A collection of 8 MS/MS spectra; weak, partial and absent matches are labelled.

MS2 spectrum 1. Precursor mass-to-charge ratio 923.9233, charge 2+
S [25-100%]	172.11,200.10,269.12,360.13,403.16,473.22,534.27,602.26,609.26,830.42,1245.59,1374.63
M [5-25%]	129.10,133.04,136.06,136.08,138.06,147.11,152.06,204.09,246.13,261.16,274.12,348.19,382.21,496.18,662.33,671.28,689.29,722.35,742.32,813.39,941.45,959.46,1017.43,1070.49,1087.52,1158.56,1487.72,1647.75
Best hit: (cam)-AAC(cam)LESAQEPAGAWSNK, 75%
Fragment annotation: y8 830.42 | b3 360.13 | b2 200.10 | y12 1245.59 | a2 172.11 | y13 1374.63 | b4 473.22 | y4 534.27 | b5 602.26 | C(cam)LE internal 403.16 | y9 959.46 | y3 348.19 | y6 662.33 | imm C(cam) 133.04 | C(cam)L-28 internal 246.13 | y11 1158.56 | C(cam)L internal 274.12 | y10 1087.52 | y1-18 129.10 | y10-17 1070.49 | b7-18 742.32 | y2 261.16 | b6-18 671.28 | y1 147.11 | y8-17 813.39 | y9-18 941.45 | b6 689.29 | b9 1017.43 | y14 1487.72 | y15 1647.75

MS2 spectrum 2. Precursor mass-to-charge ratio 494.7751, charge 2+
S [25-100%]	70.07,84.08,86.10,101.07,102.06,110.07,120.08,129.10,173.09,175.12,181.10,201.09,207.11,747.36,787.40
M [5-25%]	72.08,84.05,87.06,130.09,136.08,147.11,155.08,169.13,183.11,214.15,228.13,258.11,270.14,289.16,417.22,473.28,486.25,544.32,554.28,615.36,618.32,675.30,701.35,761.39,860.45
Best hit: KLELSENR, 90%
Order not fixed by the main ion series: L4-E6
Fragment annotation: imm K-17 84.08 | imm L/I 86.10 | y1 175.12 | imm E 102.06 | y6 747.36 | y2 289.16 | y7 860.45 | imm E-18 84.05 | imm N 87.06 | y5 618.32

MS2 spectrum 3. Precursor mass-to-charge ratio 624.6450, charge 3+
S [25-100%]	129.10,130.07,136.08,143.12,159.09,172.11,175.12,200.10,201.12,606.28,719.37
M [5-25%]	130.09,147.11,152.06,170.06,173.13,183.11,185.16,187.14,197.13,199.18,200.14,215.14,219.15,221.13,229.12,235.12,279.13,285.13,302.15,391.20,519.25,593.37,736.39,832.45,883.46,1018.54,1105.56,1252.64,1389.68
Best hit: (cam)-AAWPHFSWLLSQSER, 70%
Fragment annotation: y5 606.28 | imm W 159.09 | y6 719.37 | a2 172.11 | LS internal 201.12 | b2 200.10 | y1 175.12 | y9 1105.56 | PH internal 235.12 | y11 1389.68 | y7 832.45 | LS-28 internal 173.13 | y4 519.25 | y10 1252.64 | y3 391.20 | HF internal 285.13 | y8 1018.54 | LS-18 internal 183.11

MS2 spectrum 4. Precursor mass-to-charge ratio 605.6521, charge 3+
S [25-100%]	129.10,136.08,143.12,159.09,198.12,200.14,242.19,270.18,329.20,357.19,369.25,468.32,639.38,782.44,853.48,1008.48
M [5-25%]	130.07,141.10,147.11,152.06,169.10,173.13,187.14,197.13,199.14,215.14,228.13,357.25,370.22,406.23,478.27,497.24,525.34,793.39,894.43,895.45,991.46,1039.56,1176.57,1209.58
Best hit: (cam)-VIVVGNPANTNC(cam)LTASK, 70%
Fragment annotation: a1 129.10 | b3 369.25 | a2 242.19 | b2 270.18 | y9 1008.48 | b6 639.38 | b4 468.32 | PA-28 internal 141.10 | b5 525.34 | y9-17 991.46 | y1 147.11 | LT internal 215.14 | y8 894.43 | y11 1176.57 | y4 406.23 | LT-28 internal 187.14 | y7 793.39 | VV internal 199.14 | LT-18 internal 197.13 | PA internal 169.10

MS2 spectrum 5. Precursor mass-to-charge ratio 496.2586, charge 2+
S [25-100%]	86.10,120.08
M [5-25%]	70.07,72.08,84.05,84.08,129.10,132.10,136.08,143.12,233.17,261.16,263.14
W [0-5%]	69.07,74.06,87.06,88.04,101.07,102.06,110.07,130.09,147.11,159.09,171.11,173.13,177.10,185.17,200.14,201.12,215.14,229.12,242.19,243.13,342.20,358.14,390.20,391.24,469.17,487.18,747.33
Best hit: IFEGANDIL, 40%
Fragment annotation: imm L/I 86.10 | imm F 120.08 | a2 233.17 | y1 132.10 | b2 261.16 | imm E-18 84.05 | DI internal 229.12 | DI-28 internal 201.12 | imm D 88.04 | imm E 102.06 | imm N 87.06 | y3-18 342.20 | b7 747.33 | GAND internal 358.14 | b3 390.20

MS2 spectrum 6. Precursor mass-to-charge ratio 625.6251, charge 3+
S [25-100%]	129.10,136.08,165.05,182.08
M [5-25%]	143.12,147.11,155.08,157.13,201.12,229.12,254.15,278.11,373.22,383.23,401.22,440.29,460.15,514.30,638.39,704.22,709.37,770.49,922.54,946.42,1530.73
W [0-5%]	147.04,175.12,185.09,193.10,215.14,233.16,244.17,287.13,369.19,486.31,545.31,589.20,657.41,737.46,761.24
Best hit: KKPGVFIPSC(cam)DEDGYY, 85%
Termini: one end was not made by the enzyme
Order not fixed by the main ion series: P3-F6, P8-G14
Fragment annotation: imm Y 136.08 | y1 182.08 | b2^2 129.10 | PGV internal 254.15 | PGVF internal 401.22 | b7 770.49 | PSC(cam)DED internal 704.22 | PG internal 155.08 | PGVFI internal 514.30 | PSC(cam)D internal 460.15 | b14 1530.73 | b6 657.41 | PS internal 185.09 | PSC(cam)DE internal 589.20

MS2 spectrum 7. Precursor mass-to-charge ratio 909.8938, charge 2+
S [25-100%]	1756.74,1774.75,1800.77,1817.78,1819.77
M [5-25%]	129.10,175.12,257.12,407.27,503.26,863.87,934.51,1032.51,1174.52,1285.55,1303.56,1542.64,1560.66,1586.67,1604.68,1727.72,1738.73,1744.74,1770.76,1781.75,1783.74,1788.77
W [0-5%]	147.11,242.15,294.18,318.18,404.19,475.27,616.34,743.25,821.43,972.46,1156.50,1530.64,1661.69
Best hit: VDATEESDLAQQYGVR with a calcium ion in place of two protons (+37.947 Da) (unlocalised), 40%
Fragment annotation: y14 1604.68 | y8 934.51 | y1 175.12 | y14-18 1586.67 | y9-17 1032.51 | y11 1303.56 | y11-18 1285.55 | y7 821.43

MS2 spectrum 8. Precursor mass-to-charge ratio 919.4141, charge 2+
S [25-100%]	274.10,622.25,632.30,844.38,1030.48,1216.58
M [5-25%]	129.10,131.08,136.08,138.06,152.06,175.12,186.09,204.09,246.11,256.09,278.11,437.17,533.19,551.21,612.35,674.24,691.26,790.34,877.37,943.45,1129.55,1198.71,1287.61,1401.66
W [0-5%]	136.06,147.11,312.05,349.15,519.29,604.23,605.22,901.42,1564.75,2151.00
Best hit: (cam)-TDYNASVSVPDSSGPER, 55%; else TD(cam)YNASVSVPDSSGPER, 15%
The fragments leave the site open.
Fragment annotation for the leading candidate: y8 844.38 | y10 1030.48 | b2 274.10 | b5 622.25 | y12 1216.58 | y6 632.30 | y11 1129.55 | b4 551.21 | b6-18 691.26 | y13 1287.61 | b3 437.17 | y9 943.45 | y1 175.12 | imm Y 136.08 | y14 1401.66 | a1 131.08 | b7-18 790.34 | b8-18 877.37 | YN internal 278.11 | b2-18 256.09 | NA internal 186.09 | a2 246.11 | b5-18 604.23 | YNA internal 349.15 | b5-17 605.22

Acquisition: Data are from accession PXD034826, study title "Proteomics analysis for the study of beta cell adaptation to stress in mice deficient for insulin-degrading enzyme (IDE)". The sample is from Mus musculus. The digest was prepared with trypsin. Spectra were acquired on timsTOF. These are deconvoluted peaks, so an ion of higher charge, the precursor included, can appear at its 1+ m/z.